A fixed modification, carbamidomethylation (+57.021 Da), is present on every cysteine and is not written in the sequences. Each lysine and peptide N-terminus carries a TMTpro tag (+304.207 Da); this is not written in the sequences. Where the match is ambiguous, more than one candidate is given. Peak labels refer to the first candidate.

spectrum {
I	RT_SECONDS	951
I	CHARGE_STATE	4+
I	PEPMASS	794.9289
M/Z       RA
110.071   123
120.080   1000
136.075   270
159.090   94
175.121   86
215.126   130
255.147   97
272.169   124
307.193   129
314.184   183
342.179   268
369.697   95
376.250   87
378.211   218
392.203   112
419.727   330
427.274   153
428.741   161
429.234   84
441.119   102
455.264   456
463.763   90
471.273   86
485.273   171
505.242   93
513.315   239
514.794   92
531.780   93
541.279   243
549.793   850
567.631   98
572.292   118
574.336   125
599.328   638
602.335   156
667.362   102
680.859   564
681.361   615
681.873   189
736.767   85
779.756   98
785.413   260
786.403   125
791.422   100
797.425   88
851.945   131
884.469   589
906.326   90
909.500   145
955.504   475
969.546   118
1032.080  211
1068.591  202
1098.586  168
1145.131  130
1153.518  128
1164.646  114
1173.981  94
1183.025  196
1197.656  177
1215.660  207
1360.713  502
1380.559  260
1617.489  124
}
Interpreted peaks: 175.121 = y1 +R, 272.169 = y2 +P, 572.292 = y4 +YH, 785.413 = y7 +GGV, 884.469 = y8 +V, 955.504 = y9 +A, 1068.591 = y10 +L, 1215.660 = y11 +F, 681.873 = y12^2+ +F, 376.250 = b1 +A, 513.315 = b2 +H, 378.211 = b4^2+ +QN, 969.546 = b6 +TL, 485.273 = b6^2+, 1098.586 = b7 +E, 549.793 = b7^2+, 1197.656 = b8 +V, 599.328 = b8^2+, 1360.713 = b9 +Y, 680.859 = b9^2+, 255.147 = y2-NH3, 392.203 = y3-NH3, 851.945 = y15-NH3^2+, 369.697 = b4-NH3^2+, 419.727 = b5-H2O^2+, 541.279 = b7-NH3^2+, 342.179 = PPF internal, 455.264 = PPFL internal, 505.242 = YPPF internal, 602.335 = PPFLF internal, 110.071 = imm(H), 120.080 = imm(F), 136.075 = imm(Y), 681.361 = b9^2+ isotope
Assignment: AHQNTLEVYPPFLFFLAVGGVYHPR, probability 99%
PTMs: only the fixed ones; Calculated mass: 3175.6932 Da; Mass error: -2.1 ppm; Organism: Homo sapiens; Measured neutral mass: 3175.686 Da; Stretches of unproven order: Q3-N4, T5-L6, P10-L13, G19-V21, Y22-H23

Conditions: Organism(s): Homo sapiens. The sample: run type: fraction series; material: spinal cord tissue; extract: high-pH reversed-phase peptide fraction; fraction: 62. The proteins underwent trypsin digestion. Acquisition: HCD on Orbitrap Astral.